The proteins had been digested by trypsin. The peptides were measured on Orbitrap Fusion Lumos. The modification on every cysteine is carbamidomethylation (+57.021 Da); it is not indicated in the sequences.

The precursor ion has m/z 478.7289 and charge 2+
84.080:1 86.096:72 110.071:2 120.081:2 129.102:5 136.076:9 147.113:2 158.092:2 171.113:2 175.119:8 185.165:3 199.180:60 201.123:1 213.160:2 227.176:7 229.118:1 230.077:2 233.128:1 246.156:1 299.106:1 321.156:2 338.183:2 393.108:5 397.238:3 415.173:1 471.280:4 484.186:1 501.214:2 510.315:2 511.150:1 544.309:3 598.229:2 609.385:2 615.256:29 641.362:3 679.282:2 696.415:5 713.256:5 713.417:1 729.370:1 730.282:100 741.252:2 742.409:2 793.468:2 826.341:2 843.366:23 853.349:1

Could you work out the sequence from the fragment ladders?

The neutral mass calculated from the precursor m/z 478.7289 and charge 2+ is 955.443 Da.

y series, read from the C-terminus, beginning at water plus a proton (19.018):
y1 175.119: +156.101 = R
y2 338.183: +163.064 = Y
y3 501.214: +163.031 = M(+31.99)
y4 615.256: +114.042 = N
y5 730.282: +115.026 = D
y6 843.366: +113.084 = L/I
End of the y ladder to MH+: 113.08 = L/I

Calculated mass 955.443 Da; matched peptide LIDNM[+31.9898]YR. Note that the steps do not separate L from I.

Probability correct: 90%
Annotation:
86.096: L/I immonium
136.076: Y immonium
158.092: y1-NH3
175.119: y1
199.180: a2
201.123: int(ID-CO)
227.176: b2
229.118: int(ID)
230.077: int(DN)
321.156: y2-NH3
338.183: y2
393.108: int(DNM[+31.9898])
484.186: y3-NH3
501.214: y3
598.229: y4-NH3
615.256: y4
713.256: y5-NH3
730.282: y5
826.341: y6-NH3
843.366: y6